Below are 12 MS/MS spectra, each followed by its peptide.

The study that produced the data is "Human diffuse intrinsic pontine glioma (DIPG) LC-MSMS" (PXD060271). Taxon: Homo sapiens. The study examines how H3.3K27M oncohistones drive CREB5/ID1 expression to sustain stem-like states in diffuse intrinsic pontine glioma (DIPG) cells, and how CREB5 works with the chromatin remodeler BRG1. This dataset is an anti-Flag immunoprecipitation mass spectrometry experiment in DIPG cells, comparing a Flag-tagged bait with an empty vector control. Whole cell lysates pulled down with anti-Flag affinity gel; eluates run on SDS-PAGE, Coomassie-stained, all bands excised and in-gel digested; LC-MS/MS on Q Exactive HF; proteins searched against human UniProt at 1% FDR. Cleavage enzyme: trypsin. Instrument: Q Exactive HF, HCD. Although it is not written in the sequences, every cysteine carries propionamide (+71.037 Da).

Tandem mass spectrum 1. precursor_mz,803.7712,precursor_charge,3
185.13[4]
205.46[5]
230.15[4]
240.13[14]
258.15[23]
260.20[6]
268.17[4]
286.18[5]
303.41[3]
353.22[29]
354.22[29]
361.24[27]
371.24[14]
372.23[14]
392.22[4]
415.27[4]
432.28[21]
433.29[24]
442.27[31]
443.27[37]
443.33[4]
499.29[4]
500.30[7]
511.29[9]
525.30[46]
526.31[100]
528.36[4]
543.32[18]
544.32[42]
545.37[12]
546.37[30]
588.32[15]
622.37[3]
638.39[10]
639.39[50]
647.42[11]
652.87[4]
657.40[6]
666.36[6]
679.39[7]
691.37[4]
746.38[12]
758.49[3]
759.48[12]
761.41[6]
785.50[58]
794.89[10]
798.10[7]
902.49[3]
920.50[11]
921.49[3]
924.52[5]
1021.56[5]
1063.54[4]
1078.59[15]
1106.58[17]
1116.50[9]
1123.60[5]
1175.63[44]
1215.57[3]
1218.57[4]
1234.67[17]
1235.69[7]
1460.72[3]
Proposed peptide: RPAPAVSPGSWKPGPPGSPRPWK (confidence 0.90)
Modifications: none | Mass error: +2.2 ppm | Bond coverage: 7 of 22 | From protein: Chromosome alignment-maintaining phosphoprotein 1 (CHAMP1, Q96JM3) | Position in protein: 302-324 | Order not shown by the fragments: R1-S7, P8-S10, P16-K23
Marked peaks:
mz,ion
1175.63,y11+
1106.58,b11+
1234.67,b12+
588.32,y11++
1078.59,y10+
920.50,b10+
511.29,y9++
679.39,b7+
798.10,precursor-NH3+++
666.36,b13++
924.52,y8+
1123.60,b22-NH3++
1021.56,y9+
902.49,b10-H2O+

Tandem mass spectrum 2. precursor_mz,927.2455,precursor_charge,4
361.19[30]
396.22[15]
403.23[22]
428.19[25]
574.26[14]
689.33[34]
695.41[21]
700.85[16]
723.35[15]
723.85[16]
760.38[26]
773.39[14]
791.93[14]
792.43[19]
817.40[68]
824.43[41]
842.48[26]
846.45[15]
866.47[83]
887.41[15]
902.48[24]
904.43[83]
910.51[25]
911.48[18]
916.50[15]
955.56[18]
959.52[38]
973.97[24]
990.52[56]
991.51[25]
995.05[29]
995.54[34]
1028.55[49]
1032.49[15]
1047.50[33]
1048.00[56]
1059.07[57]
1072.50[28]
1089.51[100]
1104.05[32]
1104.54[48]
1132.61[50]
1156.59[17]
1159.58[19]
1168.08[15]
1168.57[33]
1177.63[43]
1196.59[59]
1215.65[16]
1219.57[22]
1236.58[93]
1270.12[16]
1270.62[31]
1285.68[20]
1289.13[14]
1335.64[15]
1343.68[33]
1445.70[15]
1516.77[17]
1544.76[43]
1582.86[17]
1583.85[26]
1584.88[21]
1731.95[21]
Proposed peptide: IPAGAVSVFLGDTDVFGAASVPSLKEPQKPEQPTPR (confidence 0.90)
Modifications: none | Mass error: +3.1 ppm | Bond coverage: 11 of 35 | From protein: WASH complex subunit 2C (WASHC2C, Q9Y4E1) | Position in protein: 404-439 | Order not shown by the fragments: I1-V8, G11-D14, G17-A18, S20-V21, P22-E26, P27-K29, P30-R36
Marked peaks:
mz,ion
866.47,y15++
1059.07,y20++
1132.61,y21++
1177.63,y10+
824.43,y7+
959.52,y17++
1343.68,b14+
995.05,y18++
842.48,b9+
1731.95,y15+
695.41,b8+
955.56,b10+
396.22,internal-PAGAV

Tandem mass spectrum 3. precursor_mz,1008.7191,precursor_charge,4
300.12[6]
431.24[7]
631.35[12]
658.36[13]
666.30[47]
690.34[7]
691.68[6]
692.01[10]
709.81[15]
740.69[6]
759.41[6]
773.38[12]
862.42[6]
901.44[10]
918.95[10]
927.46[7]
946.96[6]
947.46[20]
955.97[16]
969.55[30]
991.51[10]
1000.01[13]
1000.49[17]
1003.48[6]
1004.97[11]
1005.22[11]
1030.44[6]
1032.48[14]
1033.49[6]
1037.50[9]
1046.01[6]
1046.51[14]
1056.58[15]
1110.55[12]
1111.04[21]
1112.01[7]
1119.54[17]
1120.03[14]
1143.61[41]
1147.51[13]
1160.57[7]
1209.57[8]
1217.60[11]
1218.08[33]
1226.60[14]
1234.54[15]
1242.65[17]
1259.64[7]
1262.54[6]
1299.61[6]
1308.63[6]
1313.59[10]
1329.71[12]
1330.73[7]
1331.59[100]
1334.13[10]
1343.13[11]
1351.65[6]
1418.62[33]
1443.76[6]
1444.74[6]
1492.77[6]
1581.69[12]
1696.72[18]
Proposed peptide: [Gln->pyro-Glu]-QSPDHPTVGAGVLHITENGP[Oxidation]TEVDYSPSDMQDSSLSHK (confidence 0.85)
Modifications: cyclisation to pyroglutamate on the N-terminus and oxidation on P20 | Mass error: +8.6 ppm | Bond coverage: 14 of 37 | From protein: Microtubule-associated protein 1B (MAP1B, P46821) | Position in protein: 1665-1702 | Order not shown by the fragments: Q1-H14, T16-N18, P20-V23, S33-K38
Marked peaks:
mz,ion
1331.59,y12+
666.30,y12++
1418.62,y13+
947.46,b19++
1696.72,y15+
709.81,y13++
1234.54,y11+
1046.51,b21-NH3++ iso1
1032.48,y9+
1147.51,y10+
658.36,y6+
1581.69,y14+
773.38,y7+
901.44,y8+
1313.59,y12-H2O+
918.95,b18++
690.34,b14++
300.12,internal-SPD
1046.01,b21-NH3++
1492.77,b15+

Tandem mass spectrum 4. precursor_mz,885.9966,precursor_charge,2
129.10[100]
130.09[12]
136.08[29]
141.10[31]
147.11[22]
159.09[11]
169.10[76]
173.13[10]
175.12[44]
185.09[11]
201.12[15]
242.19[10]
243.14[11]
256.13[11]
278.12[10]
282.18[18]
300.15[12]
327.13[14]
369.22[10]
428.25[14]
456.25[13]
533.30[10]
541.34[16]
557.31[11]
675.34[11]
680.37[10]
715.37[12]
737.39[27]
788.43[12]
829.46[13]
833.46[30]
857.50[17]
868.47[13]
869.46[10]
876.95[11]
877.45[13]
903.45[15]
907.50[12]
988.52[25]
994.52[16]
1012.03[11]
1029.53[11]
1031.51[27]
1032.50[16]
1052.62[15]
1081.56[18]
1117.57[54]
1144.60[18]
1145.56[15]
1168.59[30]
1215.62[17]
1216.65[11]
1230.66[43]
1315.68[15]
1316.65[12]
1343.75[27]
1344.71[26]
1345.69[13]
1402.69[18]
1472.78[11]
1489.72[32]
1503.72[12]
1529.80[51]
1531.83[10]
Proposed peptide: LKGELIEMNLQIVDR (confidence 0.99)
Modifications: none | Mass error: +4.3 ppm | Bond coverage: 9 of 14 | From protein: Ribosome quality control complex subunit NEMF (NEMF, O60524) | Position in protein: 346-360 | Order not shown by the fragments: N9-D14
Marked peaks:
mz,ion
1117.57,y9+
1529.80,y13+
175.12,y1+
1230.66,y10+
1343.75,y11+
988.52,y8+
282.18,b3-NH3+
857.50,y7+
541.34,b5+
428.25,b4+
829.46,y14++
456.25,internal-QIVD
300.15,internal-GEL
1472.78,y12+
242.19,b2+

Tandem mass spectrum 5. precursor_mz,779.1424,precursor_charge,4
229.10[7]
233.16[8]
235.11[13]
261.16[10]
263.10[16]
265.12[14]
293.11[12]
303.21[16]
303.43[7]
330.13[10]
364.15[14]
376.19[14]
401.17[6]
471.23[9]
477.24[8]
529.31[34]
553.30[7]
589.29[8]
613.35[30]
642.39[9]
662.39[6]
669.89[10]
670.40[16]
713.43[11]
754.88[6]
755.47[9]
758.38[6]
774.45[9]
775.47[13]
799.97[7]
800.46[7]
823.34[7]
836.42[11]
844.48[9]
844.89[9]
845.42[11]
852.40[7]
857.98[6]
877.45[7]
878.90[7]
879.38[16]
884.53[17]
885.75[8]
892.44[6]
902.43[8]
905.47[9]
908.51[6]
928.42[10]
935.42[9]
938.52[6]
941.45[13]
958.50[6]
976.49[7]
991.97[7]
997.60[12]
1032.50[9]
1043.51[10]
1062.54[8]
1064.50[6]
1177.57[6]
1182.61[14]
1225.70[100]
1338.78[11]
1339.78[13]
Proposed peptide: YEWSQEEAAGFTDFLLPMLELIPEKR at M+1 (confidence 0.90)
Modifications: none | Bond coverage: 10 of 25 | Order not shown by the fragments: Y1-E2, W3-D13, F14-L15, P17-M18, P23-E24, K25-R26
Marked peaks:
mz,ion
1225.70,y10+
529.31,y4+
613.35,y10++
884.53,y7+
303.21,y2+
670.40,y11++ iso1
265.12,a2+
376.19,internal-DFL
364.15,internal-FTD
1339.78,y11+ iso1
997.60,y8+
293.11,b2+
1338.78,y11+
669.89,y11++
330.13,internal-EEA
642.39,y5+
755.47,y6+
471.23,internal-PMLE
477.24,internal-TDFL
799.97,y13++
401.17,internal-EEAA

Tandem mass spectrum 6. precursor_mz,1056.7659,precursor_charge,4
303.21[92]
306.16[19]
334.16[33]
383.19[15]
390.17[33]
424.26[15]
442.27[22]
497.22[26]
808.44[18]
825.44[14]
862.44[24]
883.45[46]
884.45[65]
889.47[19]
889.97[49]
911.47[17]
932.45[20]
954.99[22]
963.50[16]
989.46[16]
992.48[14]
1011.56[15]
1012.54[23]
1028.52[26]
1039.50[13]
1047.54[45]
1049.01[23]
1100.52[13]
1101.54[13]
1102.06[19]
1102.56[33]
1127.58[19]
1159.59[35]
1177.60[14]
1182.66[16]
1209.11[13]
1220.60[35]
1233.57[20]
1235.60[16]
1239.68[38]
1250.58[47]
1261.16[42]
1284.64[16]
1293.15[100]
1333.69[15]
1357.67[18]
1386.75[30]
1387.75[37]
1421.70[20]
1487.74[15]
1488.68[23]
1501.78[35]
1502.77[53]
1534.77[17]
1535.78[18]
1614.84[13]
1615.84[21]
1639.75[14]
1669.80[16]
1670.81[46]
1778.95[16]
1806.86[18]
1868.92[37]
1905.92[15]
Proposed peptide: LQSGQFGDVGFNPYEPAVDFFSGDVM[Oxidation]IHPVTNRPADKR (confidence 0.90)
Modifications: oxidation on M26 | Mass error: +4.1 ppm | Bond coverage: 13 of 37 | From protein: Ribosome biogenesis protein BOP1 (BOP1, Q14137) | Position in protein: 207-244 | Order not shown by the fragments: L1-V9, F11-N12, P13-Y14, P16-A17, G23-D24, V25-D36, K37-R38
Marked peaks:
mz,ion
1293.15,y23++
303.21,y2+
1250.58,b12+
1261.16,y23-CH4SO++
1387.75,y12-NH3+ iso1
1159.59,y20++
1102.56,y19++ iso1
390.17,internal-PYE
1386.75,y12-NH3+
1028.52,y18++
862.44,y23+++
954.99,y17++
932.45,b9+
1233.57,b12-NH3+
1127.58,y20-CH4SO++
1102.06,y19++
1357.67,y24++
911.47,y16++
989.46,b10+
1284.64,y23-NH3++
383.19,internal-PAVD
1487.74,y26++
825.44,y14++
1639.75,b15+
1209.11,y21++

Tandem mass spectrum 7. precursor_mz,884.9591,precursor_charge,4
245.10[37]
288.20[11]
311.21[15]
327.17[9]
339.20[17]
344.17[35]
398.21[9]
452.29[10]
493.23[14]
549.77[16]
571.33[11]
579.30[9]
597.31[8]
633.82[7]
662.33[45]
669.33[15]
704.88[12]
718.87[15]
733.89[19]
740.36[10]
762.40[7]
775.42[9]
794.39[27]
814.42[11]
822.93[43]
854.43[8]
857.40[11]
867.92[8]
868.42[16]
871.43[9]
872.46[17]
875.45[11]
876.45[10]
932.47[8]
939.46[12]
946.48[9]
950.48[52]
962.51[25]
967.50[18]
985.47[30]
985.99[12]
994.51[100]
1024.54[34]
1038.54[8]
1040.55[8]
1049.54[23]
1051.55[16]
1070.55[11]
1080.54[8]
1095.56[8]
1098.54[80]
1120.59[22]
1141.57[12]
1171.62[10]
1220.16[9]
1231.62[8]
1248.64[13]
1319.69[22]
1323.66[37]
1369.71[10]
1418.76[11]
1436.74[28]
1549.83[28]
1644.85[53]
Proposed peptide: MPYLSHQQLPAGILPM[Oxidation]VPEVAQAVGVSQGHHTK (confidence 0.99)
Modifications: oxidation on M16 | Mass error: +0.1 ppm | Bond coverage: 19 of 32 | From protein: Double-stranded RNA-binding protein Staufen homolog 1 (STAU1, O95793) | Position in protein: 405-437 | Order not shown by the fragments: M1-Q7, P15-M16, P18-E19, G25-V26, S27-Q28, G29-H30, H31-K33
Marked peaks:
mz,ion
994.51,y19++
1098.54,b9+
1644.85,y16+
950.48,y9+
662.33,b12++
822.93,y16++
245.10,internal-PM[Oxidation]
1323.66,b12+
344.17,internal-PM[Oxidation]V
985.47,b8+
1436.74,b13+
1549.83,b14+
794.39,y7+
962.51,y19-CH4SO++
1049.54,y10+
1120.59,y11+
1319.69,y13+
339.20,internal-QLP
872.46,y17++
549.77,b9++
1051.55,b30+++
718.87,b13++
669.33,internal-PM[Oxidation]VPEV
493.23,b8++
1248.64,y12+
985.99,y19-NH3++
1418.76,y14+
857.40,b7+
1070.55,a9+
875.45,y8-H2O+
814.42,y16-NH3++
452.29,internal-PAGIL
1171.62,y23++
775.42,b14++
1220.16,y24++
579.30,y5+
1231.62,y12-NH3+
1080.54,b9-H2O+
932.47,y9-H2O+
633.82,b11++

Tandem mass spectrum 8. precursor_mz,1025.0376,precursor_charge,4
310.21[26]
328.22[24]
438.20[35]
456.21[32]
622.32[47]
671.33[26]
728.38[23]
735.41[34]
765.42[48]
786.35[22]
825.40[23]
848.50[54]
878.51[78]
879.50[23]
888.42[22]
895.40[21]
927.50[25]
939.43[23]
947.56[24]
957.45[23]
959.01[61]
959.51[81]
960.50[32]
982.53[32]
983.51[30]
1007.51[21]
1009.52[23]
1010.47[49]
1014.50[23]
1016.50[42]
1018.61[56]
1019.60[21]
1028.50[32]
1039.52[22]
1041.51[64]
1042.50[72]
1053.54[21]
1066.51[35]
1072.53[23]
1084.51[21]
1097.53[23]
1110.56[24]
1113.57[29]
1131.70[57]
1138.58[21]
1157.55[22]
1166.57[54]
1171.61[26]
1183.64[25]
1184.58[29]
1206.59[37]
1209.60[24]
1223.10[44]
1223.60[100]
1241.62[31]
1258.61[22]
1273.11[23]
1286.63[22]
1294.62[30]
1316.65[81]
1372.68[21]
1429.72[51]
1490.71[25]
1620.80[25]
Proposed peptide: EAPSAPVILPSAEQTTLEASSTPADM[Oxidation]QNILAVLLSQLM[Oxidation]K (confidence 0.90)
Modifications: oxidation on M26 and oxidation on M38 | Mass error: +6.2 ppm | Bond coverage: 11 of 38 | From protein: Cyclin-dependent kinase 12 (CDK12, Q9NYV4) | Position in protein: 1181-1219 | Order not shown by the fragments: E1-A5, P6-I8, P10-S21, P23-I29, S35-K39
Marked peaks:
mz,ion
959.51,y17++ iso1
878.51,b9+
959.01,y17++
1131.70,y10+
1018.61,y9+
848.50,y7+
765.42,b8+
622.32,y5+
438.20,b5-H2O+
735.41,y6+
456.21,b5+
310.21,internal-PVI
947.56,y8+
1009.52,y18++

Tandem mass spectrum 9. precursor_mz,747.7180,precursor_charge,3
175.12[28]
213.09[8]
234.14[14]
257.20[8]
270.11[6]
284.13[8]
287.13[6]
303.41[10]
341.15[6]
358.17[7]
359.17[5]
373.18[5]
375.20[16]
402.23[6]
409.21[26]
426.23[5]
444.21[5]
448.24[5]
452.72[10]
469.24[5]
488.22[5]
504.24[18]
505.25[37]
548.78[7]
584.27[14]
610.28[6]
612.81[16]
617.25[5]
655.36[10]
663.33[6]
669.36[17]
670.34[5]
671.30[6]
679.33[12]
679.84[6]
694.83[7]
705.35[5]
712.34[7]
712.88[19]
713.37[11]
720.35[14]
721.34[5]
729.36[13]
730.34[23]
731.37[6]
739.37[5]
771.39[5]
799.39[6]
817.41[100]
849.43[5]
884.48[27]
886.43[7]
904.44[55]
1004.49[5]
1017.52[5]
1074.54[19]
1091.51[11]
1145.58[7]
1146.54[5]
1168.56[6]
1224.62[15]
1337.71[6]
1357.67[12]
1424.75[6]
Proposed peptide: KKPGDASSLPDAGLSPGSQVDSK (confidence 0.99)
Modifications: none | Mass error: +1.7 ppm | Bond coverage: 12 of 22 | From protein: Unconventional myosin-IXb (MYO9B, Q13459) | Position in protein: 1391-1413 | Order not shown by the fragments: P3-S8, P10-D11, S18-Q19, V20-D21, S22-K23
Marked peaks:
mz,ion
817.41,y8+
904.44,y9+
884.48,b9+
409.21,y8++
1074.54,y11+
712.88,b15++
669.36,b14++
612.81,b13++
1224.62,b13+
720.35,y7+
234.14,y2+
679.33,y14++
1357.67,y14+
452.72,y9++
213.09,internal-PD
284.13,internal-PDA
257.20,b2+
886.43,y9-H2O+
548.78,b11++
1145.58,y12+
1337.71,b14+
799.39,y8-H2O+
270.11,internal-PGD
663.33,y6+
1424.75,b15+
341.15,internal-PGDA
670.34,y14-H2O++
1017.52,y10+
1004.49,b21++
771.39,b8+
448.24,y4+
469.24,internal-PGSQV
849.43,y18-H2O++
444.21,y9-NH3++

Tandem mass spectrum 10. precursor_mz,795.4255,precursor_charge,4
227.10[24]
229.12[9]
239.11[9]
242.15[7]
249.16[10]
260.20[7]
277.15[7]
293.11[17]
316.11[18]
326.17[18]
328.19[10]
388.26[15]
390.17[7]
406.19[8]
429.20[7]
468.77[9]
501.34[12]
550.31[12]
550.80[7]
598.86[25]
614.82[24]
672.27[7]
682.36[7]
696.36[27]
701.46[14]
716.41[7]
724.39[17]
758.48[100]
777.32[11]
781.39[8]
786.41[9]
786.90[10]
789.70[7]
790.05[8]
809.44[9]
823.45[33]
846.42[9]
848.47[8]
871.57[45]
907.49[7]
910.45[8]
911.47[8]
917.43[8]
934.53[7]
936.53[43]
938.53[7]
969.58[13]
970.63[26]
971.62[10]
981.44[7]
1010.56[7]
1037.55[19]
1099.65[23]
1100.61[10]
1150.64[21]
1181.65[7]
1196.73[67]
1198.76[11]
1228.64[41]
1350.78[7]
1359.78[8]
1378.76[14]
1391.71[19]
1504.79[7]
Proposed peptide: LM[Oxidation]GHLGVVLYEYLGEEYPEVLGSILGALK (confidence 0.99)
Modifications: oxidation on M2 | Mass error: +1.8 ppm | Bond coverage: 17 of 28 | From protein: Splicing factor 3B subunit 1 (SF3B1, O75533) | Position in protein: 970-998 | Order not shown by the fragments: L1-V7, P18-E19, S23-I24, G26-A27, L28-K29
Marked peaks:
mz,ion
758.48,y8+
1196.73,y12+
871.57,y9+
936.53,b9+
1228.64,b11+
823.45,b8+
696.36,b12++
970.63,y10+
598.86,y12++
227.10,internal-PE
614.82,b11++
1391.71,b12+
316.11,internal-GEE
326.17,internal-PEV
293.11,internal-YE
724.39,b7+
388.26,y4+
701.46,y7+
550.31,b10++
501.34,y5+
249.16,internal-LY-CO
468.77,b9++
229.12,internal-EV
809.44,y15++
910.45,b16++
1359.78,y13+
277.15,internal-LY
260.20,y2+
1504.79,b13+
242.15,internal-LGA
390.17,internal-EYP

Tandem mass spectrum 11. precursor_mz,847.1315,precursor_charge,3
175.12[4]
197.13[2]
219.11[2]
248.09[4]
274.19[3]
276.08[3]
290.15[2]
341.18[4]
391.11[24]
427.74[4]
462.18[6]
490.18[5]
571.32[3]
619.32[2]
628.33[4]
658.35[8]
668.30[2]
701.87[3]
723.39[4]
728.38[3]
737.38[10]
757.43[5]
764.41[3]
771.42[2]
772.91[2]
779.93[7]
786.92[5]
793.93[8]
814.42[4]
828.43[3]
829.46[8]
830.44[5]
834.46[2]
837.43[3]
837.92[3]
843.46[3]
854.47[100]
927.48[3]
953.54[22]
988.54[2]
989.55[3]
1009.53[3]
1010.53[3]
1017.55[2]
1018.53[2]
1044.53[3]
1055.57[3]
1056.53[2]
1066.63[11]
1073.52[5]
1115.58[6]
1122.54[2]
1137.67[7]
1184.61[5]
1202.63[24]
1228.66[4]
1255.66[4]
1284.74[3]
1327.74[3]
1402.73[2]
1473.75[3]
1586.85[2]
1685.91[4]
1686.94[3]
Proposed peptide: IGTSPVKEDKEAFAIVPVSPAEVR (confidence 0.99)
Modifications: none | Mass error: +1.3 ppm | Bond coverage: 13 of 23 | From protein: Inositol 1,4,5-trisphosphate-gated calcium channel ITPR1 (ITPR1, Q14643) | Position in protein: 418-441 | Order not shown by the fragments: I1-D9, P20-E22
Marked peaks:
mz,ion
854.47,y8+
953.54,y9+
1066.63,y10+
737.38,b14++
793.93,b15++
658.35,y6+
1137.67,y11+
1184.61,b11+
757.43,y7+
427.74,y8++
175.12,y1+
341.18,b4-H2O+
1685.91,b16+
1255.66,b12+
628.33,b12++
927.48,b9+
571.32,y5+
274.19,y2+
701.87,b13++
728.38,b14-H2O++
1284.74,y12+
1055.57,b10+
1473.75,b14+
843.46,b16++
197.13,internal-PV
219.11,internal-AF
619.32,b12-H2O++
834.46,b16-H2O++
1402.73,b13+
290.15,internal-AFA
1586.85,b15+

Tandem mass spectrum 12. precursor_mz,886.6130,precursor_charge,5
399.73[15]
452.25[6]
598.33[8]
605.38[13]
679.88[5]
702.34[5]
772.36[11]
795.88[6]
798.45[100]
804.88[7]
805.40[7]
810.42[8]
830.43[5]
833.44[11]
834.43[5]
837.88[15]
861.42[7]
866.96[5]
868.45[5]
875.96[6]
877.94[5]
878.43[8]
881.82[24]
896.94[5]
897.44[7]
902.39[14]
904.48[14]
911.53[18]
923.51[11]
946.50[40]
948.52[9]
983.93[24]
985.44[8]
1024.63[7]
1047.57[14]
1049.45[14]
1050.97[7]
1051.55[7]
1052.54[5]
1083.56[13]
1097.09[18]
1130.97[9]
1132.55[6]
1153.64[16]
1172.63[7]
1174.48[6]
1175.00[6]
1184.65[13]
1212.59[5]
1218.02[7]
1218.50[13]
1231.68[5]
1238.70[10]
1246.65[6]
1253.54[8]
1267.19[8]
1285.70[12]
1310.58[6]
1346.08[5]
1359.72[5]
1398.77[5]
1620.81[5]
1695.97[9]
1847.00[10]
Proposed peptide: YPTSIASLAFSNDGTTLAIASSYMYEMDDTEHPEDGIFIR (confidence 0.90)
Modifications: none | Mass error: +4.4 ppm | Bond coverage: 15 of 39 | From protein: Mitotic checkpoint protein BUB3 (BUB3, O43684) | Position in protein: 275-314 | Order not shown by the fragments: Y1-L8, S11-I19, D28-T30, P33-D35, G36-R40
Marked peaks:
mz,ion
946.50,y8+
983.93,y16++
837.88,y14++
1049.45,y17++
902.39,y15++
904.48,b9+
1083.56,y9+
605.38,y5+
833.44,b8+
772.36,y13++
1130.97,y18++
1253.54,y21++
1218.02,y20++
1051.55,b10+
1212.59,y10+
702.34,b7-H2O+